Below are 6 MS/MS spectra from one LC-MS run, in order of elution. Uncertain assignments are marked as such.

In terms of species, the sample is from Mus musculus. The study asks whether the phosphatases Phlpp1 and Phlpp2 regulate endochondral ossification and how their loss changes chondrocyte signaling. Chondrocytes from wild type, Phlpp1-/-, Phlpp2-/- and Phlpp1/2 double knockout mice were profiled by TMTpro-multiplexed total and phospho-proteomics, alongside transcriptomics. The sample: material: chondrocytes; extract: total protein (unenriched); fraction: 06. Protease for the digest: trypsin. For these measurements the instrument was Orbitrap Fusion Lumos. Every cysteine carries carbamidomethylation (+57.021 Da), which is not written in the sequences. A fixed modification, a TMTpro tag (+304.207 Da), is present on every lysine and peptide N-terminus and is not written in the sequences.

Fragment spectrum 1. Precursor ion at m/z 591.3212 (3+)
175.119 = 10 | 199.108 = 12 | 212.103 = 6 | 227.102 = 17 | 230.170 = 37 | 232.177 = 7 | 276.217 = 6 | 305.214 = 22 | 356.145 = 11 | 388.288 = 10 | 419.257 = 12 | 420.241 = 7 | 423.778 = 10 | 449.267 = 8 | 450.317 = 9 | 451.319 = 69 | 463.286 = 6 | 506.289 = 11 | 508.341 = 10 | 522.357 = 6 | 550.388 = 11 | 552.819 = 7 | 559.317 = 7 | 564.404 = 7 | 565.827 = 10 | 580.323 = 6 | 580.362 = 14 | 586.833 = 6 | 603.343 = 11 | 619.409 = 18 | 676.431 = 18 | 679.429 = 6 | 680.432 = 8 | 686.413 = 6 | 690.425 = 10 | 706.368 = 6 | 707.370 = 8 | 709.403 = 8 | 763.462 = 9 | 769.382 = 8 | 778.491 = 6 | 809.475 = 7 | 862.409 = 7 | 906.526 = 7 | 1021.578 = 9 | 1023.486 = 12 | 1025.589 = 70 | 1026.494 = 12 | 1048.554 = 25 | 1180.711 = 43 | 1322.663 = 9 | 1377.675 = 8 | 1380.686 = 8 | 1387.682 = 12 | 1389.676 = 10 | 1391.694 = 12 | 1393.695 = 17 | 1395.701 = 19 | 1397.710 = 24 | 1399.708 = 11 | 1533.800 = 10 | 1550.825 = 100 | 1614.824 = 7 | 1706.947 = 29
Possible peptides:
  M(ox)DTEEARPAK - probable, 90%
Theoretical neutral mass: 1770.9431 Da
Order not shown by the fragments: M1-D2, A6-R7
Fragment matches:
175.119 = 10 (?) | 199.108 = 12 (?) | 212.103 = 6 (?) | 227.102 = 17 (?) | 230.170 = 37 (?) | 232.177 = 7 (?) | 276.217 = 6 (?) | 305.214 = 22 (tag ion) | 356.145 = 11 (?) | 388.288 = 10 (?) | 419.257 = 12 (?) | 420.241 = 7 (?) | 423.778 = 10 (y5(2+)) | 449.267 = 8 (?) | 450.317 = 9 (?) | 451.319 = 69 (y1) | 463.286 = 6 (?) | 506.289 = 11 (?) | 508.341 = 10 (?) | 522.357 = 6 (y2) | 550.388 = 11 (?) | 552.819 = 7 (y7(2+)) | 559.317 = 7 (?) | 564.404 = 7 (?) | 565.827 = 10 (?) | 580.323 = 6 (?) | 580.362 = 14 (?) | 586.833 = 6 (?) | 603.343 = 11 (y8(2+)) | 619.409 = 18 (y3) | 676.431 = 18 (?) | 679.429 = 6 (?) | 680.432 = 8 (?) | 686.413 = 6 (?) | 690.425 = 10 (?) | 706.368 = 6 (?) | 707.370 = 8 (?) | 709.403 = 8 (?) | 763.462 = 9 (?) | 769.382 = 8 (?) | 778.491 = 6 (?) | 809.475 = 7 (?) | 862.409 = 7 (b5-CH4SO) | 906.526 = 7 (?) | 1021.578 = 9 (?) | 1023.486 = 12 (?) | 1025.589 = 70 (?) | 1026.494 = 12 (?) | 1048.554 = 25 (?) | 1180.711 = 43 (?) | 1322.663 = 9 (?) | 1377.675 = 8 (?) | 1380.686 = 8 (?) | 1387.682 = 12 (?) | 1389.676 = 10 (?) | 1391.694 = 12 (?) | 1393.695 = 17 (?) | 1395.701 = 19 (?) | 1397.710 = 24 (?) | 1399.708 = 11 (?) | 1533.800 = 10 (?) | 1550.825 = 100 (?) | 1614.824 = 7 (?) | 1706.947 = 29 (?)

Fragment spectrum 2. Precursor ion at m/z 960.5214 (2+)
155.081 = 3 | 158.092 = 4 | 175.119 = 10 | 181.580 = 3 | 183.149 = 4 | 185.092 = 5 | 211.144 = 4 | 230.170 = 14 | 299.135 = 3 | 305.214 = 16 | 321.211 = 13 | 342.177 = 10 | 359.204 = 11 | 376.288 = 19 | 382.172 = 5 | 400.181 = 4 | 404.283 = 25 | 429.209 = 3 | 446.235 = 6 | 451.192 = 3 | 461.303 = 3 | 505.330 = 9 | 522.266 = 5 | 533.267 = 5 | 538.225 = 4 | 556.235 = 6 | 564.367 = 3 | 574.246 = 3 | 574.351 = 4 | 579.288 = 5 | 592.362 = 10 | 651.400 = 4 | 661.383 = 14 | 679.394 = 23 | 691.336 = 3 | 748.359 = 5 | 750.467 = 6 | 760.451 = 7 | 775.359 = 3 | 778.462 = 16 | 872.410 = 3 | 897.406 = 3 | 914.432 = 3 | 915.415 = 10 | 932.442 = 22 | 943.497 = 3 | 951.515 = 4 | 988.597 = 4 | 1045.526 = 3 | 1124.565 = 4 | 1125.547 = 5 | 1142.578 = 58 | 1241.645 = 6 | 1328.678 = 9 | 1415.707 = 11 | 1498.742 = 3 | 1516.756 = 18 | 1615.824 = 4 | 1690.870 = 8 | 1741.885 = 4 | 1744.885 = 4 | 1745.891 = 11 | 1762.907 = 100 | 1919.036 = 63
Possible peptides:
  VTSSVPLPSGGTSSPSR - confident, 99%
Theoretical neutral mass: 1919.0285 Da
Order not shown by the fragments: P8-S9, G11-T12, P15-S16
Fragment matches:
155.081 = 3 (?) | 158.092 = 4 (y1-NH3) | 175.119 = 10 (y1) | 181.580 = 3 (?) | 183.149 = 4 (internal-PL-CO) | 185.092 = 5 (internal-PS) | 211.144 = 4 (internal-PL) | 230.170 = 14 (?) | 299.135 = 3 (internal-PSGG) | 305.214 = 16 (tag ion) | 321.211 = 13 (?) | 342.177 = 10 (y3-NH3) | 359.204 = 11 (y3) | 376.288 = 19 (a1) | 382.172 = 5 (?) | 400.181 = 4 (internal-PSGGT) | 404.283 = 25 (b1) | 429.209 = 3 (y4-NH3) | 446.235 = 6 (y4) | 451.192 = 3 (?) | 461.303 = 3 (?) | 505.330 = 9 (b2) | 522.266 = 5 (?) | 533.267 = 5 (y5) | 538.225 = 4 (?) | 556.235 = 6 (?) | 564.367 = 3 (a3) | 574.246 = 3 (?) | 574.351 = 4 (b3-H2O) | 579.288 = 5 (?) | 592.362 = 10 (b3) | 651.400 = 4 (a4) | 661.383 = 14 (b4-H2O) | 679.394 = 23 (b4) | 691.336 = 3 (y7) | 748.359 = 5 (y8) | 750.467 = 6 (a5) | 760.451 = 7 (b5-H2O) | 775.359 = 3 (?) | 778.462 = 16 (b5) | 872.410 = 3 (?) | 897.406 = 3 (?) | 914.432 = 3 (y10-H2O) | 915.415 = 10 (y10-NH3) | 932.442 = 22 (y10) | 943.497 = 3 (?) | 951.515 = 4 (precursor-H2O(2+)) | 988.597 = 4 (b7) | 1045.526 = 3 (y11) | 1124.565 = 4 (y12-H2O) | 1125.547 = 5 (y12-NH3) | 1142.578 = 58 (y12) | 1241.645 = 6 (y13) | 1328.678 = 9 (y14) | 1415.707 = 11 (y15) | 1498.742 = 3 (y16-H2O) | 1516.756 = 18 (y16) | 1615.824 = 4 (?) | 1690.870 = 8 (?) | 1741.885 = 4 (?) | 1744.885 = 4 (?) | 1745.891 = 11 (?) | 1762.907 = 100 (?) | 1919.036 = 63 (?)

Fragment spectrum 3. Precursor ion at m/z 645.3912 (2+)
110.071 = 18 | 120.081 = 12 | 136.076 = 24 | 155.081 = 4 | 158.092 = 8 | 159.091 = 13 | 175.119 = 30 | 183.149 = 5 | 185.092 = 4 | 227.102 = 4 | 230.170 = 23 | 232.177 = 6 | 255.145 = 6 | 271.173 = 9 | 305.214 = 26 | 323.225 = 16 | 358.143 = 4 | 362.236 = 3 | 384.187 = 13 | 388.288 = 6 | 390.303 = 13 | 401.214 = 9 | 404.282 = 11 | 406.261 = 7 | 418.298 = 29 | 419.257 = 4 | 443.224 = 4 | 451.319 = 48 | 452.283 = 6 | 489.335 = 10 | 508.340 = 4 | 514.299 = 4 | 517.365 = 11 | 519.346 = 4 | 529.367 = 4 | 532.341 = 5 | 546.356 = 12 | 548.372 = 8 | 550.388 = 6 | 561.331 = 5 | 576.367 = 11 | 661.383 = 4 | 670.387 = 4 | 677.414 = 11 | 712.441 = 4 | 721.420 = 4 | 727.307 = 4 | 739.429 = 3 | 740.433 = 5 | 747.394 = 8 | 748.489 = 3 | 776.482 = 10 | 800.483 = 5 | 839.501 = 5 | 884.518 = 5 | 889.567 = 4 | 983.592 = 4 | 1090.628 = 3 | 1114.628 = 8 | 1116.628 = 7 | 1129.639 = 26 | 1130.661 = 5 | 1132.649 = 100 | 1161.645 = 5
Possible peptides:
  TLTGVLPER - confident, 99%
Theoretical neutral mass: 1288.7675 Da
Order not shown by the fragments: P7-E8
Fragment matches:
110.071 = 18 (?) | 120.081 = 12 (?) | 136.076 = 24 (?) | 155.081 = 4 (?) | 158.092 = 8 (y1-NH3) | 159.091 = 13 (?) | 175.119 = 30 (y1) | 183.149 = 5 (?) | 185.092 = 4 (?) | 227.102 = 4 (?) | 230.170 = 23 (?) | 232.177 = 6 (?) | 255.145 = 6 (?) | 271.173 = 9 (?) | 305.214 = 26 (tag ion) | 323.225 = 16 (?) | 358.143 = 4 (?) | 362.236 = 3 (?) | 384.187 = 13 (y3-NH3) | 388.288 = 6 (?) | 390.303 = 13 (?) | 401.214 = 9 (y3) | 404.282 = 11 (?) | 406.261 = 7 (b1) | 418.298 = 29 (?) | 419.257 = 4 (?) | 443.224 = 4 (?) | 451.319 = 48 (?) | 452.283 = 6 (?) | 489.335 = 10 (?) | 508.340 = 4 (?) | 514.299 = 4 (y4) | 517.365 = 11 (?) | 519.346 = 4 (b2) | 529.367 = 4 (?) | 532.341 = 5 (?) | 546.356 = 12 (?) | 548.372 = 8 (?) | 550.388 = 6 (?) | 561.331 = 5 (?) | 576.367 = 11 (?) | 661.383 = 4 (?) | 670.387 = 4 (y6) | 677.414 = 11 (b4) | 712.441 = 4 (?) | 721.420 = 4 (?) | 727.307 = 4 (?) | 739.429 = 3 (?) | 740.433 = 5 (?) | 747.394 = 8 (?) | 748.489 = 3 (a5) | 776.482 = 10 (b5) | 800.483 = 5 (?) | 839.501 = 5 (?) | 884.518 = 5 (y8) | 889.567 = 4 (b6) | 983.592 = 4 (?) | 1090.628 = 3 (?) | 1114.628 = 8 (?) | 1116.628 = 7 (?) | 1129.639 = 26 (?) | 1130.661 = 5 (?) | 1132.649 = 100 (?) | 1161.645 = 5 (?)

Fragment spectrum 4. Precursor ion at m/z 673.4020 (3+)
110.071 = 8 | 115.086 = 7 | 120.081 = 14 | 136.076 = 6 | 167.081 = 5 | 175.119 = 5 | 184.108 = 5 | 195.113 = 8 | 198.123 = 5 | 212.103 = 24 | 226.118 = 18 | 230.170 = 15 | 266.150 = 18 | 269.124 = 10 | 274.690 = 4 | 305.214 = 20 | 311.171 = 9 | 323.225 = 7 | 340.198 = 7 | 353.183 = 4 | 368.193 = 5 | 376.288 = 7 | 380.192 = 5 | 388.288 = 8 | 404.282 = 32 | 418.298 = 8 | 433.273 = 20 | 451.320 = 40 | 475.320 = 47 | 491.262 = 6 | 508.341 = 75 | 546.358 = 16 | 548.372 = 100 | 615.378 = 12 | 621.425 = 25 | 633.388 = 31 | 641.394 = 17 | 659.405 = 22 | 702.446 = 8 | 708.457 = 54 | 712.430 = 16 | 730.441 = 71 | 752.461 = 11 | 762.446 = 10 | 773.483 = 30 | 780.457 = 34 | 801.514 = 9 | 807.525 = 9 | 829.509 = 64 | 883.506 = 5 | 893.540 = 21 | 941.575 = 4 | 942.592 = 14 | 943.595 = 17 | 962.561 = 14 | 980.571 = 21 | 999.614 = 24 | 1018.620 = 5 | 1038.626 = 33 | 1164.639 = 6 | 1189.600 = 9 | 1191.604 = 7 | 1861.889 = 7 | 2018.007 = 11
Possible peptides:
  QLSFISPPAPQPK - confident, 99%
Theoretical neutral mass: 2017.1857 Da
Order not shown by the fragments: P8-A9, P10-Q11
Fragment matches:
110.071 = 8 (?) | 115.086 = 7 (?) | 120.081 = 14 (imm. F) | 136.076 = 6 (?) | 167.081 = 5 (?) | 175.119 = 5 (?) | 184.108 = 5 (?) | 195.113 = 8 (?) | 198.123 = 5 (?) | 212.103 = 24 (?) | 226.118 = 18 (?) | 230.170 = 15 (?) | 266.150 = 18 (internal-PPA) | 269.124 = 10 (?) | 274.690 = 4 (y2(2+)) | 305.214 = 20 (tag ion) | 311.171 = 9 (?) | 323.225 = 7 (?) | 340.198 = 7 (?) | 353.183 = 4 (internal-SPPA) | 368.193 = 5 (?) | 376.288 = 7 (?) | 380.192 = 5 (?) | 388.288 = 8 (?) | 404.282 = 32 (?) | 418.298 = 8 (?) | 433.273 = 20 (b1) | 451.320 = 40 (y1) | 475.320 = 47 (?) | 491.262 = 6 (internal-PPAPQ) | 508.341 = 75 (?) | 546.358 = 16 (b2) | 548.372 = 100 (y2) | 615.378 = 12 (b3-H2O) | 621.425 = 25 (?) | 633.388 = 31 (b3) | 641.394 = 17 (?) | 659.405 = 22 (y3-NH3) | 702.446 = 8 (?) | 708.457 = 54 (?) | 712.430 = 16 (?) | 730.441 = 71 (?) | 752.461 = 11 (a4) | 762.446 = 10 (b4-H2O) | 773.483 = 30 (y4) | 780.457 = 34 (b4) | 801.514 = 9 (?) | 807.525 = 9 (?) | 829.509 = 64 (?) | 883.506 = 5 (?) | 893.540 = 21 (b5) | 941.575 = 4 (y6) | 942.592 = 14 (?) | 943.595 = 17 (?) | 962.561 = 14 (b6-H2O) | 980.571 = 21 (b6) | 999.614 = 24 (?) | 1018.620 = 5 (?) | 1038.626 = 33 (y7) | 1164.639 = 6 (?) | 1189.600 = 9 (?) | 1191.604 = 7 (?) | 1861.889 = 7 (?) | 2018.007 = 11 (?)
Apparently also in the isolation window: VAPSAVLGPNVSIGK (3+), giving b2 at 475.320, y2 at 508.341, y3 at 621.425, y4 at 708.457, b5 at 730.441, y5 at 807.525, b6 at 829.509, b7 at 942.592, b8 at 999.614, y7 at 1018.620

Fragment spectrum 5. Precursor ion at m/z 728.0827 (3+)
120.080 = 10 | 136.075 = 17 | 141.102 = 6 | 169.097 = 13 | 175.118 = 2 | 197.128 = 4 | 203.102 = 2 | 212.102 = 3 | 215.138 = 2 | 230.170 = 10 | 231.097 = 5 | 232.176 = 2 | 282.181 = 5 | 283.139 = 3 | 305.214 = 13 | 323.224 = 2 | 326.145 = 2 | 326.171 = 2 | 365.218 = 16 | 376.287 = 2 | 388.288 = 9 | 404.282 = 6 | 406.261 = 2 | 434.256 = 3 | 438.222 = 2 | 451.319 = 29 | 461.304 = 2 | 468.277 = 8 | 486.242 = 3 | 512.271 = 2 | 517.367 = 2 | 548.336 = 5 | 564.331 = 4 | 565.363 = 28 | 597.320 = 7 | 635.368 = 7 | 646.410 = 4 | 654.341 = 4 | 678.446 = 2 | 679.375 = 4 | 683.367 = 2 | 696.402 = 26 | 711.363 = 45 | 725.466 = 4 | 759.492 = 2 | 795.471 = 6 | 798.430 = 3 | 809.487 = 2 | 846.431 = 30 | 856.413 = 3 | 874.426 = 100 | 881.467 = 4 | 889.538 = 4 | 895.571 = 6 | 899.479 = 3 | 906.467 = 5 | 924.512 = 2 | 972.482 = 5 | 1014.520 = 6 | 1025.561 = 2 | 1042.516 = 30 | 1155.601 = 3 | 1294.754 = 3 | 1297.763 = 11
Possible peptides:
  ELCAQPGQVVAPGALLVR - likely, 70%
  EDEIRESVEIINK - unlikely, 5%
  something else - unlikely, 25%
Fragment matches for the first candidate:
120.080 = 10 (?) | 136.075 = 17 (?) | 141.102 = 6 (?) | 169.097 = 13 (?) | 175.118 = 2 (y1) | 197.128 = 4 (?) | 203.102 = 2 (?) | 212.102 = 3 (?) | 215.138 = 2 (?) | 230.170 = 10 (?) | 231.097 = 5 (?) | 232.176 = 2 (?) | 282.181 = 5 (?) | 283.139 = 3 (?) | 305.214 = 13 (tag ion) | 323.224 = 2 (?) | 326.145 = 2 (?) | 326.171 = 2 (?) | 365.218 = 16 (?) | 376.287 = 2 (?) | 388.288 = 9 (?) | 404.282 = 6 (?) | 406.261 = 2 (a1) | 434.256 = 3 (b1) | 438.222 = 2 (?) | 451.319 = 29 (?) | 461.304 = 2 (?) | 468.277 = 8 (?) | 486.242 = 3 (?) | 512.271 = 2 (?) | 517.367 = 2 (?) | 548.336 = 5 (?) | 564.331 = 4 (?) | 565.363 = 28 (?) | 597.320 = 7 (?) | 635.368 = 7 (?) | 646.410 = 4 (?) | 654.341 = 4 (?) | 678.446 = 2 (?) | 679.375 = 4 (a3) | 683.367 = 2 (?) | 696.402 = 26 (?) | 711.363 = 45 (?) | 725.466 = 4 (y7) | 759.492 = 2 (?) | 795.471 = 6 (?) | 798.430 = 3 (?) | 809.487 = 2 (?) | 846.431 = 30 (?) | 856.413 = 3 (?) | 874.426 = 100 (?) | 881.467 = 4 (?) | 889.538 = 4 (?) | 895.571 = 6 (y9) | 899.479 = 3 (?) | 906.467 = 5 (b5) | 924.512 = 2 (?) | 972.482 = 5 (?) | 1014.520 = 6 (?) | 1025.561 = 2 (?) | 1042.516 = 30 (?) | 1155.601 = 3 (?) | 1294.754 = 3 (?) | 1297.763 = 11 (?)
Apparently also in the isolation window: YEGGYPALTEVMNK (3+), giving y1 at 451.319, y2 at 565.363, b2 at 597.320, b3 at 654.341, y3 at 696.402, b4 at 711.363, y4 at 795.471, b5 at 874.426, y5 at 924.512, y6 at 1025.561, b7 at 1042.516, b8 at 1155.601

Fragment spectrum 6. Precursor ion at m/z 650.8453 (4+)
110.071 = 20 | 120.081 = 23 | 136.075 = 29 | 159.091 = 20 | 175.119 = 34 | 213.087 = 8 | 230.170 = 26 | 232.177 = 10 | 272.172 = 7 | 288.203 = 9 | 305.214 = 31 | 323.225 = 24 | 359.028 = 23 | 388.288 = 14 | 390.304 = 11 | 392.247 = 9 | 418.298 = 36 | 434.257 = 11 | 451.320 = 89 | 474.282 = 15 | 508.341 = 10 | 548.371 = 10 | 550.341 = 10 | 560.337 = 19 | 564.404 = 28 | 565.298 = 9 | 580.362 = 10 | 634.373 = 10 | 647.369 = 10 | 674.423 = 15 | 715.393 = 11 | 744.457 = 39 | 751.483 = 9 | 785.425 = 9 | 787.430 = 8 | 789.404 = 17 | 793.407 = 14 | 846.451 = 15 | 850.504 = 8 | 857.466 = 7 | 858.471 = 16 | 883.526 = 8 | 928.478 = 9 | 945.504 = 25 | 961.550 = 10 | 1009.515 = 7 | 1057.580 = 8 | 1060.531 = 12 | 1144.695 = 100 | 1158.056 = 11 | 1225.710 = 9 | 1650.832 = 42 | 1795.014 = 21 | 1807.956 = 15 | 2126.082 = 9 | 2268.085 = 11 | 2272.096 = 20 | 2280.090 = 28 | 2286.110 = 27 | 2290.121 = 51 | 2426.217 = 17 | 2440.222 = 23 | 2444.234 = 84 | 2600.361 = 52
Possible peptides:
  EMIDKWEDRWEWLR - confident, 99%
Theoretical neutral mass: 2599.3503 Da
Order not shown by the fragments: I3-D4, W6-E7, W10-E11
Fragment matches:
110.071 = 20 (?) | 120.081 = 23 (?) | 136.075 = 29 (?) | 159.091 = 20 (imm. W) | 175.119 = 34 (y1) | 213.087 = 8 (?) | 230.170 = 26 (?) | 232.177 = 10 (?) | 272.172 = 7 (?) | 288.203 = 9 (y2) | 305.214 = 31 (tag ion) | 323.225 = 24 (?) | 359.028 = 23 (?) | 388.288 = 14 (?) | 390.304 = 11 (?) | 392.247 = 9 (?) | 418.298 = 36 (?) | 434.257 = 11 (b1) | 451.320 = 89 (?) | 474.282 = 15 (y3) | 508.341 = 10 (?) | 548.371 = 10 (?) | 550.341 = 10 (?) | 560.337 = 19 (?) | 564.404 = 28 (?) | 565.298 = 9 (b2) | 580.362 = 10 (?) | 634.373 = 10 (?) | 647.369 = 10 (?) | 674.423 = 15 (?) | 715.393 = 11 (?) | 744.457 = 39 (?) | 751.483 = 9 (?) | 785.425 = 9 (?) | 787.430 = 8 (?) | 789.404 = 17 (y5) | 793.407 = 14 (b4) | 846.451 = 15 (?) | 850.504 = 8 (?) | 857.466 = 7 (?) | 858.471 = 16 (?) | 883.526 = 8 (?) | 928.478 = 9 (y6-NH3) | 945.504 = 25 (y6) | 961.550 = 10 (?) | 1009.515 = 7 (?) | 1057.580 = 8 (?) | 1060.531 = 12 (y7) | 1144.695 = 100 (?) | 1158.056 = 11 (?) | 1225.710 = 9 (b5) | 1650.832 = 42 (?) | 1795.014 = 21 (?) | 1807.956 = 15 (y10) | 2126.082 = 9 (?) | 2268.085 = 11 (?) | 2272.096 = 20 (?) | 2280.090 = 28 (?) | 2286.110 = 27 (?) | 2290.121 = 51 (?) | 2426.217 = 17 (?) | 2440.222 = 23 (?) | 2444.234 = 84 (?) | 2600.361 = 52 (precursor)